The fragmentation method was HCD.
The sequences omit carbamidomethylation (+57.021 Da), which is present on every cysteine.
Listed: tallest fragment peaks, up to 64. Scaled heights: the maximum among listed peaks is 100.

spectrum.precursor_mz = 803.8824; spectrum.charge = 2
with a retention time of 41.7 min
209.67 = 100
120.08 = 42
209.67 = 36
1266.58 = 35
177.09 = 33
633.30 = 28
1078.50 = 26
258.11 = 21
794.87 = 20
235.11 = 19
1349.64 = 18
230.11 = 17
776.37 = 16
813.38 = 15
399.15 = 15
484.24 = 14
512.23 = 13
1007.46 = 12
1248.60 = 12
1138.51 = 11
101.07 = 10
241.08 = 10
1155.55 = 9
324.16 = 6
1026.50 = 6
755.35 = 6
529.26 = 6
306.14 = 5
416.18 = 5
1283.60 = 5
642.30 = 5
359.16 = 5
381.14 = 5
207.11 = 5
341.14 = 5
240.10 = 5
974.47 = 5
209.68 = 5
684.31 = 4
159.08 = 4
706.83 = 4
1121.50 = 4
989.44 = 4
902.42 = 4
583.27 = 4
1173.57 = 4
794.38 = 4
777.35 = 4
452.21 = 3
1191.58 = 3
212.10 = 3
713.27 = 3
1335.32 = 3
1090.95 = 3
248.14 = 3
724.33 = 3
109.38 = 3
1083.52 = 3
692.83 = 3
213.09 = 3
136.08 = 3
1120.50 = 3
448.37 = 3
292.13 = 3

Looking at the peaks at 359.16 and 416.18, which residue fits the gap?
Measured gap 57.02 versus residue mass 57.02: a match to glycine (G).

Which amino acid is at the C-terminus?
The residue is alanine (A).

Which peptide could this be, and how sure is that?
QETGIAGHPTYQFSA
How sure: very high, 99%

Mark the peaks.
120.08 immonium F; 1266.58 b(12)-NH3; 177.09 y(2); 633.30 b(12)-H2O(2+); 1078.50 y(10); 258.11 b(2); 794.87 precursor-H2O(2+); 235.11 int(FS); 1349.64 y(13); 230.11 a(2); 776.37 b(8)-H2O; 813.38 y(7); 399.15 b(4)-NH3; 512.23 b(5)-NH3; 1007.46 y(9); 1248.60 y(12); 1138.51 b(11)-NH3; 101.07 a(1); 241.08 b(2)-NH3; 1155.55 b(11); 324.16 y(3); 529.26 b(5); 306.14 y(3)-H2O; 416.18 b(4); 1283.60 b(12); 642.30 b(12)(2+); 359.16 b(3); 207.11 int(FS-CO); 341.14 b(3)-H2O; 240.10 b(2)-H2O; 974.47 b(10)-H2O; 159.08 y(2)-H2O; 706.83 b(13)-H2O(2+); 989.44 y(9)-H2O; 583.27 b(6)-NH3; 1173.57 y(11)-H2O; 794.38 b(8); 777.35 b(8)-NH3; 452.21 y(4); 1191.58 y(11); 724.33 int(PTYQFS); 136.08 immonium Y; 292.13 int(YQ)

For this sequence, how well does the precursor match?
The calculated m/z is 803.8784, so the error is +4.9 ppm.